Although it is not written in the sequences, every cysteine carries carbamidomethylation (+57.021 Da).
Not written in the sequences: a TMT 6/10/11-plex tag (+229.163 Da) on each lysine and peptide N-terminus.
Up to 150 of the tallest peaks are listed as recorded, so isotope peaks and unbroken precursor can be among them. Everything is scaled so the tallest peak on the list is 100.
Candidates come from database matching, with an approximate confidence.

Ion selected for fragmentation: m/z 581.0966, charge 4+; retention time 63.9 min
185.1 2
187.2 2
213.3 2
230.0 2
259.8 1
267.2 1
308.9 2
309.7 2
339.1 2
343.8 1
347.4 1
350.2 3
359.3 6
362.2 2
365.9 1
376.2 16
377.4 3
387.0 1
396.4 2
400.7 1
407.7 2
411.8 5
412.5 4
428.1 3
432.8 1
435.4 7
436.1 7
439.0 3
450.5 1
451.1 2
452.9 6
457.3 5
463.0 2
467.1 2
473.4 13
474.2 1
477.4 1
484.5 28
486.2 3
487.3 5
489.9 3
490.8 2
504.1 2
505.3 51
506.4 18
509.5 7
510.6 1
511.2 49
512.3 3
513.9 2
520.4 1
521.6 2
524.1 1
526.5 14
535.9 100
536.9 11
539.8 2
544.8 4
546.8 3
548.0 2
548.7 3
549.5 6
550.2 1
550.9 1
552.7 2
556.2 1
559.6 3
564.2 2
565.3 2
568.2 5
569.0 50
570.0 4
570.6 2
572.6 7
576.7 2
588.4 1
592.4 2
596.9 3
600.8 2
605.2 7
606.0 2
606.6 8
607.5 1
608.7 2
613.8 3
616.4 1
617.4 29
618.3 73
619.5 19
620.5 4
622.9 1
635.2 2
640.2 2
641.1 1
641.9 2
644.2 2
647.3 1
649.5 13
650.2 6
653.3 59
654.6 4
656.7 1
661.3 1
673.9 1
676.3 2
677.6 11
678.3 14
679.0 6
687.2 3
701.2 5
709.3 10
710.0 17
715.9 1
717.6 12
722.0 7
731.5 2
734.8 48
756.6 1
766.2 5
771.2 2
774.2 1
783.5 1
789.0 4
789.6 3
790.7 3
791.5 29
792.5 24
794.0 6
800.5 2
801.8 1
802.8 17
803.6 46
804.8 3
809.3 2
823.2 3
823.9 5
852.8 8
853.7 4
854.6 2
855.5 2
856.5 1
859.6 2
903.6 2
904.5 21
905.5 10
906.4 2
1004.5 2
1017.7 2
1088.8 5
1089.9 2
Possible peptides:
1. IYVADILAHEIHVLEK: 99%
Modified residues: only the fixed ones | Theoretical neutral mass: 2320.3560 Da | Precursor error: +0.5 ppm | Cleavages seen: 11 of 15 | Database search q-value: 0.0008 | From protein: Serum paraoxonase/arylesterase 2 (PON2, Q15165) | Residues: 234-249 | Specificity: one end was not made by the enzyme | Residues whose order the peaks leave open: I1-A4, H9-E10
Peak assignments: b12+++ or b8-H2O++ = 535.9 | y3+ = 618.3 | y9++ = 653.3 | y2+ = 505.3 | b13+++ = 569.0 | y11+++ = 511.2 | b11++ = 734.8 | b5+ = 791.5 | y8++ = 617.4 | y6++ = 484.5 | b6+ = 904.5 | y3+ M+1 = 619.5 | b12++ = 802.8 | y1+ = 376.2 | b10++ = 678.3 | b15+++ = 649.5 | y10+++ = 473.4 | y4+ = 717.6 | b6+ M+1 = 905.5 | y10++ = 709.3 | b13++ = 852.8 | y2-H2O+ = 487.3 | y1+ M+1 = 377.4 | b4+ = 676.3

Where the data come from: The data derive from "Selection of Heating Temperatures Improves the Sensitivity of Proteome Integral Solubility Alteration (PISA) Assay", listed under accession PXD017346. The sample was obtained from Homo sapiens. The peptides come from proteins digested with trypsin. How were the spectra acquired? On Orbitrap Fusion, using CID. The fragment scans are low resolution (about ±0.5 m/z).